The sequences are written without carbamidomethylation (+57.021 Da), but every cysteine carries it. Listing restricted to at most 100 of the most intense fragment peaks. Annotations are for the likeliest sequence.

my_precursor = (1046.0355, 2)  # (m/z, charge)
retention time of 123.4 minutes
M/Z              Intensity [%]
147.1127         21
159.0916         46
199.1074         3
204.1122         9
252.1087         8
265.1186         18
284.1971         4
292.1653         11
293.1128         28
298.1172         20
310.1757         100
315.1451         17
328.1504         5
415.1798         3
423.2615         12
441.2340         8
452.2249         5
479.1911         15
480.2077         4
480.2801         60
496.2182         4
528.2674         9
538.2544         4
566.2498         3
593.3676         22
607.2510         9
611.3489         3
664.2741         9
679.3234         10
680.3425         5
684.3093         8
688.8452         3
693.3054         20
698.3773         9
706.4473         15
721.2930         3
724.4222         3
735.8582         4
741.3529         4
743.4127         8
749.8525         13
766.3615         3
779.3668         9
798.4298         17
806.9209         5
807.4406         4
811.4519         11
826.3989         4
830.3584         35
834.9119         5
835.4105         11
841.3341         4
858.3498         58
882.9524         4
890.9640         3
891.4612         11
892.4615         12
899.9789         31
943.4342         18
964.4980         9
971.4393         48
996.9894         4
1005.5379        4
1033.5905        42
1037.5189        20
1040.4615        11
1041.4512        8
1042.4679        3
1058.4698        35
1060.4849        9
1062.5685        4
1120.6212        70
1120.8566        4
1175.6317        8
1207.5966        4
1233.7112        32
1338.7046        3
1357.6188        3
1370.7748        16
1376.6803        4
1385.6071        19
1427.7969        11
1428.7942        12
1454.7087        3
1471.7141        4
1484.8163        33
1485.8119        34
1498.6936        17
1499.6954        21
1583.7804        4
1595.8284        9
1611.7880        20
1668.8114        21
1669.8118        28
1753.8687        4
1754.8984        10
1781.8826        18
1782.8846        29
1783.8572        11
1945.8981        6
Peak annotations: 147.1127 y1; 310.1757 y2; 423.2615 y3; 480.2801 y4; 593.3676 y5; 706.4473 y6; 1033.5905 y9; 1120.6212 y10; 1233.7112 y11; 1370.7748 y12; 1427.7969 y13; 1484.8163 y14; 899.9789 y16++; 964.4980 y17++; 293.1128 b2; 479.1911 b3; 607.2510 b4; 664.2741 b5; 721.2930 b6; 858.3498 b7; 971.4393 b8; 1058.4698 b9; 1385.6071 b12; 693.3054 b12++; 1498.6936 b13; 749.8525 b13++; 1611.7880 b14; 1668.8114 b15; 834.9119 b15++; 1781.8826 b16; 891.4612 b16++; 292.1653 y2-H2O; 1595.8284 y15-NH3; 798.4298 y15-NH3++; 890.9640 y16-H2O++; 841.3341 b7-NH3; 1040.4615 b9-H2O; 1041.4512 b9-NH3; 684.3093 b12-H2O++; 826.3989 b15-NH3++; 265.1186 a2; 830.3584 a7; 1357.6188 a12; 1583.7804 a14; 1037.5189 prec-NH3++; 199.1074 internal-PT; 252.1087 internal-GGH; 284.1971 internal-LLG; 315.1451 internal-WQ; 328.1504 internal-PTE; 415.1798 internal-SPTE; 441.2340 internal-PTEL; 159.0916 imm W; 1428.7942 y13 iso1; 1485.8119 y14 iso1; 1499.6954 b13 iso1; 1669.8118 b15 iso1; 1782.8846 b16 iso1
Possible sequences: {"YEWQGGHISPTELLGIYK": "very high"}
Calculated mass: 2090.0473 Da | Mass error: +4.4 ppm | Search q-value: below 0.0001 | From protein: Enolase (eno, Q6MPQ2) | Residues: 254-271 | Species: Bdellovibrio bacteriovorus

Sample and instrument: enzyme=trypsin. The fragments were produced by HCD.